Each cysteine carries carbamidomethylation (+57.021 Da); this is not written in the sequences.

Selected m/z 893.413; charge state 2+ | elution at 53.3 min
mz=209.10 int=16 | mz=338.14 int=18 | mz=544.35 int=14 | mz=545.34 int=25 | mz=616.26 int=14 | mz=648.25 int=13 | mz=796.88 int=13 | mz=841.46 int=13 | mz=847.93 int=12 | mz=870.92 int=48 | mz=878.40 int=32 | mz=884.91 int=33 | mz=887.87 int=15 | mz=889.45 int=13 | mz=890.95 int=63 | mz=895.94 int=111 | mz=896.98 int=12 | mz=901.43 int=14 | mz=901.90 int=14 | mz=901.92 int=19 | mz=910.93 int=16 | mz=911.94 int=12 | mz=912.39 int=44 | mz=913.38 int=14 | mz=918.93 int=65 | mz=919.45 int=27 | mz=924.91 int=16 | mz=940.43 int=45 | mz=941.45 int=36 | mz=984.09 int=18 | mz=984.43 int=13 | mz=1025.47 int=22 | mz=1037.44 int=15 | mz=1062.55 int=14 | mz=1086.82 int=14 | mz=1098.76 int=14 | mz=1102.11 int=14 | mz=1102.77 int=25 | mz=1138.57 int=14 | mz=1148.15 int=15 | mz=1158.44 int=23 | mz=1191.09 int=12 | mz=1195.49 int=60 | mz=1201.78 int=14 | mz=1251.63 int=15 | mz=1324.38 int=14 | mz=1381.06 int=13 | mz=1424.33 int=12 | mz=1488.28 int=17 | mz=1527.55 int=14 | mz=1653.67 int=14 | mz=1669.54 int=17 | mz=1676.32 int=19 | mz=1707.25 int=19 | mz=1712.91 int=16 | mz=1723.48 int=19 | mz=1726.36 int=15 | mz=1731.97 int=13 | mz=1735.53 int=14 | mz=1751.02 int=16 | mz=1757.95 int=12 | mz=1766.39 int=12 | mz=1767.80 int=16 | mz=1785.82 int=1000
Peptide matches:
1) M[Oxidation]EEELLISEEEYQK | 0.90
Modifications: oxidation on M1; Source protein: Small ribosomal subunit protein uS2 (rps2, A0A1N5TBS9); Position in protein: 1-14; Taxon: Cuniculiplasma divulgatum
Peak labels:
912.39  y7
1025.47  y8
1251.63  y10
1138.57  y9
648.25  b5

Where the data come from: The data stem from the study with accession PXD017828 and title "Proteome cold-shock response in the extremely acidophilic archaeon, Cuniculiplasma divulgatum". Origin (species): Cuniculiplasma divulgatum. The sample: strain: S5 (JCM 30642T); material: cells; medium: modified DSMZ medium 88. Digestion enzyme: trypsin.